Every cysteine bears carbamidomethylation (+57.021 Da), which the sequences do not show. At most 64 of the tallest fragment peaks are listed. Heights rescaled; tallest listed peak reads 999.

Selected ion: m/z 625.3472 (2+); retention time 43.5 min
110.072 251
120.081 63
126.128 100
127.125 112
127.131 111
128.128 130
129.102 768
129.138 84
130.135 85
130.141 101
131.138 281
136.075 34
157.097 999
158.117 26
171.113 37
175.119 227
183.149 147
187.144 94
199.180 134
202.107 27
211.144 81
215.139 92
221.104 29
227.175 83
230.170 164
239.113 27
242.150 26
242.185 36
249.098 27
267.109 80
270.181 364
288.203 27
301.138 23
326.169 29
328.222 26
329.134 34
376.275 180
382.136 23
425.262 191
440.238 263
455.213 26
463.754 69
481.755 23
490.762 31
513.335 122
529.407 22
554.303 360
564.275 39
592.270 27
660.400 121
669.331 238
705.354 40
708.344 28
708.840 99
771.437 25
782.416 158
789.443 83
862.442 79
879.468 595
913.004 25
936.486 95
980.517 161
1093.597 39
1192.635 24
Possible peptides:
  (+43.01)-IITPLDEHLR (firm)
Monoisotopic mass: 1248.6826 Da | Precursor mass error: -2.2 ppm | Share of listed intensity explained: 68% | From protein: SH3 domain-containing protein 19 (SH3D19, Q5HYK7) | Protein positions: 471-480
Peak labels: 110.072 -> imm H; 129.102 -> a1; 157.097 -> b1; 175.119 -> y1; 183.149 -> internal-PL-CO; 187.144 -> internal-IT-CO; 211.144 -> internal-PL; 215.139 -> internal-IT; 239.113 -> internal-EH-CO; 242.185 -> a2; 249.098 -> internal-EH-H2O; 267.109 -> internal-EH; 270.181 -> b2; 288.203 -> y2; 326.169 -> internal-PLD; 382.136 -> internal-DEH; 425.262 -> y3; 440.238 -> y7++; 455.213 -> internal-PLDE; 481.755 -> b8++; 490.762 -> y8++; 554.303 -> y4; 592.270 -> internal-PLDEH; 669.331 -> y5; 705.354 -> internal-PLDEHL; 782.416 -> y6; 862.442 -> y7-NH3; 879.468 -> y7; 980.517 -> y8; 1093.597 -> y9

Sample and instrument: Derived from Homo sapiens. The sample: strain: U1810; material: lung cancer cell line cells; time: 32 h after transfection; method: TMT-10plex, HiRIEF, Q Exactive. The proteins were cleaved with trypsin. Frag. method: HCD.